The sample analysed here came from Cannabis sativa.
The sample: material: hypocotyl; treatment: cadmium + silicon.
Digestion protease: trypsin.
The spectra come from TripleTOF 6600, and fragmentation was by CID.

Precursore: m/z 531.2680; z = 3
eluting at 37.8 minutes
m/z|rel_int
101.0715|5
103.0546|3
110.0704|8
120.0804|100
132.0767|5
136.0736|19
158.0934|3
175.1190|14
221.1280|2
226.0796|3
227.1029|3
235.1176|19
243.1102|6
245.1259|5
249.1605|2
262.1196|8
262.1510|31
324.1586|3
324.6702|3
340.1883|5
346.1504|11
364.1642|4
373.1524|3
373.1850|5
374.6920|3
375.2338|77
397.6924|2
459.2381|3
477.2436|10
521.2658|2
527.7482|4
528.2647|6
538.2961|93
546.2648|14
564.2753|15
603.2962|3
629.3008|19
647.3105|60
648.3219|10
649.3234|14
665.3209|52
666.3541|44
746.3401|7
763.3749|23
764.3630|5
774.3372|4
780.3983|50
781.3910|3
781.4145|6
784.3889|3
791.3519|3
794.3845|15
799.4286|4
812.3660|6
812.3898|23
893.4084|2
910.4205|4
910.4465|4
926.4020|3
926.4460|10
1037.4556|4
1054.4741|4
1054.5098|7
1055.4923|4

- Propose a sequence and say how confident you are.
  HPELSTFNQYLSR (99%)

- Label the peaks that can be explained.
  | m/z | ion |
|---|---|
| 120.0804 | imm(F) |
| 538.2961 | y4 |
| 375.2338 | y3 |
| 647.3105 | b6-H2O |
| 665.3209 | b6 |
| 780.3983 | y6 |
| 666.3541 | y5 |
| 262.1510 | y2 |
| 812.3898 | b7 |
| 763.3749 | y6-NH3 |
| 136.0736 | imm(Y) |
| 235.1176 | b2 |
| 794.3845 | b7-H2O |
| 564.2753 | b5 |
| 546.2648 | b5-H2O |
| 649.3234 | y5-NH3 |
| 175.1190 | y1 |
| 346.1504 | b3-H2O |
| 477.2436 | b4 |
| 262.1196 | int FN |
| 110.0704 | imm(H) |
| 243.1102 | int NQ |
| 528.2647 | int PELST |
| 101.0715 | imm(Q) |
| 245.1259 | y2-NH3 |
| 340.1883 | int PEL |
| 364.1642 | b3 |
| 527.7482 | b9++ |
| 910.4465 | y7-NH3 |
| 1037.4556 | b9-NH3 |
| 227.1029 | int PE |
| 158.0934 | y1-NH3 |
| 459.2381 | b4-H2O |
| 324.1586 | b6-H2O++ |
| 521.2658 | y4-NH3 |
| 397.6924 | b7-H2O++ |